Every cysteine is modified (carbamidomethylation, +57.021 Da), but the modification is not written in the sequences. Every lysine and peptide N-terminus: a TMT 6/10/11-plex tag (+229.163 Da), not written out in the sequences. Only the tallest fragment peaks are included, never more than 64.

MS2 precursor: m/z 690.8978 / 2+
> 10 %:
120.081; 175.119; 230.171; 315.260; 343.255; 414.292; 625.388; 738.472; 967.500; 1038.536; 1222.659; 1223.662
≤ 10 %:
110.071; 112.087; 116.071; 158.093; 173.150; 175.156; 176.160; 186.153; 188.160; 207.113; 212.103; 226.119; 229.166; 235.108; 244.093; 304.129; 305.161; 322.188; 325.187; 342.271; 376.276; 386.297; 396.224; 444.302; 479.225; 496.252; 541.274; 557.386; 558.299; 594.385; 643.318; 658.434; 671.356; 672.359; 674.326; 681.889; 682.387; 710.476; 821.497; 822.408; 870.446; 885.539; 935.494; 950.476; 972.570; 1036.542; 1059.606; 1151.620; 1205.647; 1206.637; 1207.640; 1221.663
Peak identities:
y1 +R 175.119
y2 +F 322.188
y4 +SS 496.252
y5 +F 643.318
y7 +NL 870.446
y8 +P 967.500
y9 +A 1038.536
b1 +I 343.255
b2 +A 414.292
b4 +PN 625.388
b5 +L 738.472
b6 +F 885.539
b7 +S 972.570
b8 +S 1059.606
y1-NH3 158.093
y2-NH3 305.161
y4-NH3 479.225
y8-NH3 950.476
a1 315.260
a2 386.297
a5 710.476
parent-H2O^2 681.889
parent-NH3^2 682.387
int FS-CO 207.113
int PN 212.103
int FS 235.108
int PNL 325.187
int APNL 396.224
imm R-NH3 112.087
imm F 120.081
intact tag 230.171
Sequence: IAPNLFSSFR
How sure: 99%
Close rivals: none in contention
Formula: C62[13C]4H102N15[15N]O16
Theoretical neutral mass: 1379.7764 Da
Explained intensity: 67%
Bonds covered: 9 of 9
Species: Synechococcus elongatus
Neutral mass: 1379.781 Da
Residues the ladder does not order: none

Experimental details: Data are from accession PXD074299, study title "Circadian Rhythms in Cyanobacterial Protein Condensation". The sample comes from Synechococcus elongatus PCC 7942 = FACHB-805. Conditions of this sample: strain: PCC 7942; time: dusk; extract: insoluble pellet fraction. Proteins were digested with trypsin. Precursors were fragmented using HCD; instrument: Orbitrap Fusion Lumos.